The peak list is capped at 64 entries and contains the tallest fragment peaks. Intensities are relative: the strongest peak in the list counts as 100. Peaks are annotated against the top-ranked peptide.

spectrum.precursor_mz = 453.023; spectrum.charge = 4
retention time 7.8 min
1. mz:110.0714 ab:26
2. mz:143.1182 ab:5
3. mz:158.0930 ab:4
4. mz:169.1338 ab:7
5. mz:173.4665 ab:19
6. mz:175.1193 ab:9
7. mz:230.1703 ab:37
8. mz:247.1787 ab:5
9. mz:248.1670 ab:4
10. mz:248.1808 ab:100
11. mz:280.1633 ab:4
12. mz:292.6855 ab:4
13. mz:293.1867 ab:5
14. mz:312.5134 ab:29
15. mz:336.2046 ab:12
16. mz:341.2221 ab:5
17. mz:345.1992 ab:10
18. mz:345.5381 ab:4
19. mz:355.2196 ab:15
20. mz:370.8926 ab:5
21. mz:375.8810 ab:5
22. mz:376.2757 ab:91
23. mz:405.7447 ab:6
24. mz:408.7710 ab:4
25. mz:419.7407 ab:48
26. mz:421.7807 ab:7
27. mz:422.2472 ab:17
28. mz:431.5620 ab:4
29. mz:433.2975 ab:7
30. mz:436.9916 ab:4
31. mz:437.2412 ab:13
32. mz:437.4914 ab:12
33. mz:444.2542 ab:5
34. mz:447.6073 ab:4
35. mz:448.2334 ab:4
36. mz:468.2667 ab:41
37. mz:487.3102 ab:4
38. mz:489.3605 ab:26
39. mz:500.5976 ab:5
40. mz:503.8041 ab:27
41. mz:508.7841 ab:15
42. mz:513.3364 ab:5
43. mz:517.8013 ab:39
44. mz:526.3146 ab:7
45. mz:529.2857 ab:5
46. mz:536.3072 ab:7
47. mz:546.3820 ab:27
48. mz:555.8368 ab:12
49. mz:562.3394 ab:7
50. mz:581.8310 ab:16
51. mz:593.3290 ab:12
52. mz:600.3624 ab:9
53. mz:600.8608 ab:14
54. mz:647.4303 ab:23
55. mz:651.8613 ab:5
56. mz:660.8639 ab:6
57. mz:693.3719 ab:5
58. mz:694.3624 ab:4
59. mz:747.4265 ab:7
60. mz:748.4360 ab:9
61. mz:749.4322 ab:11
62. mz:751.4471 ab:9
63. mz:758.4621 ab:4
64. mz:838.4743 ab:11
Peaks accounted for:
m/z 376.28: y1 +K[+229.1629]
m/z 489.36: y2 +L
m/z 546.38: y3 +G
m/z 647.43: y4 +T
m/z 355.22: b4++
m/z 838.47: b5 +E
m/z 419.74: b5++
m/z 280.16: b5+++
m/z 468.27: b6++ +P
m/z 312.51: b6+++
m/z 517.80: b7++ +V
m/z 345.54: b7+++
m/z 581.83: b8++ +Q
m/z 660.86: b10++ +TG
m/z 758.46: y5-NH3
m/z 651.86: b10-H2O++
m/z 110.07: imm. H
m/z 230.17: intact tag
Sequences that fit:
1. [+229.1629]-RSVHEPVQTGLK[+229.1629] (confident, 99%)
PTMs: a TMT 6/10/11-plex tag on the N-terminus and a TMT 6/10/11-plex tag on K12
Elemental formula: C74[13C]8H139N21[15N]2O22
Matched intensity: 50%
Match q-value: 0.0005

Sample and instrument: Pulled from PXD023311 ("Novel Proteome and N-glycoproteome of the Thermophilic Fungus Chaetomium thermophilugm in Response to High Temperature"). The origin of the sample is Thermochaetoides thermophila. Enzyme used for proteolysis: trypsin. Instrument = Q Exactive Plus; fragmentation = HCD.